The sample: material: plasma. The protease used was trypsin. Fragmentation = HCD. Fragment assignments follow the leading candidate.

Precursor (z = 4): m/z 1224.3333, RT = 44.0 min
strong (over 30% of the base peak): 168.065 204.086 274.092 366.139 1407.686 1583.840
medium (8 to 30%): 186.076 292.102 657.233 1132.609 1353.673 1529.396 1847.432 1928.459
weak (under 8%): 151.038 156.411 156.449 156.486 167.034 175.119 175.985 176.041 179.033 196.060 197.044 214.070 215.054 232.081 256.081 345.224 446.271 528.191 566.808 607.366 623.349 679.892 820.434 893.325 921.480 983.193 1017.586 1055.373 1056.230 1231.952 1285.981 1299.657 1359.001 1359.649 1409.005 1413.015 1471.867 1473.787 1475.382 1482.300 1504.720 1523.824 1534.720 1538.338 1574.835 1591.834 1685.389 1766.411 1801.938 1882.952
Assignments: 204.09 (ox HexNAc); 366.14 (ox HexHexNAc); 168.07 (ox HexNAc-2H2O); 1583.84 (Y1²⁺); 186.08 (ox HexNAc-H2O); 1847.43 (Y4²⁺); 1928.46 (Y5²⁺); 1132.61 (b10); 1482.30 (Y0²⁺); 1766.41 (Y3²⁺); 1056.23 (Y1³⁺); 1685.39 (Y2²⁺); 528.19 (ox Hex2HexNAc); 175.12 (y1); 921.48 (y8); 623.35 (b11²⁺); 607.37 (b5); 566.81 (b10²⁺); 679.89 (b12²⁺); 1285.98 (Y5³⁺); 345.22 (y3); 1231.95 (Y4³⁺); 446.27 (y4); 1017.59 (b9); 1471.87 (b13); 820.43 (y7)
Best match: LSLHRPALEDLLLGSEANLTC[Carbamidomethyl]TLTGLR carrying about 1931 Da of N-glycan of unsettled composition
Match confidence: probable, 90%
Observed mass: 4893.304 Da